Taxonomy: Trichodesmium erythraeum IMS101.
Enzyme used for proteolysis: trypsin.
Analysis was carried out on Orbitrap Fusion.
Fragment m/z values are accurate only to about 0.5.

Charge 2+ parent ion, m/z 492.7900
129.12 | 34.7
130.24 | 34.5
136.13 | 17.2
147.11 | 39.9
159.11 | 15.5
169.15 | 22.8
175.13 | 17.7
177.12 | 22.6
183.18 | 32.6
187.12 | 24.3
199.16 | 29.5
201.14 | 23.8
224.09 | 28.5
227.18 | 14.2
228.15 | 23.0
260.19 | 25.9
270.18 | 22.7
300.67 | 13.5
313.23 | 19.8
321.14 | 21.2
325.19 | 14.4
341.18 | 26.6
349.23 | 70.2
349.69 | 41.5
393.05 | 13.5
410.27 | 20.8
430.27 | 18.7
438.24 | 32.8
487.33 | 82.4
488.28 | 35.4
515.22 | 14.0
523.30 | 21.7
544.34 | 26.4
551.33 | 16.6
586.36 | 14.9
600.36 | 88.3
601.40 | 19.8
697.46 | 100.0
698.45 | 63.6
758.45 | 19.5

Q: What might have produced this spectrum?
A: EGTPLGGLLK
Match probability: 99%

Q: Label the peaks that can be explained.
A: {"147.11": "y1", "260.19": "y2", "430.27": "y4", "487.33": "y5", "600.36": "y6", "300.67": "y6^2", "697.46": "y7", "349.23": "y7^2", "187.12": "b2", "129.12": "y1-18", "169.15": "b2-18", "270.18": "b3-18", "159.11": "a2", "488.28": "y5 13C", "601.40": "y6 13C"}

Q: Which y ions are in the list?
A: y1, y2, y4, y5, y6 and y7.

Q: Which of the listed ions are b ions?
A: b2.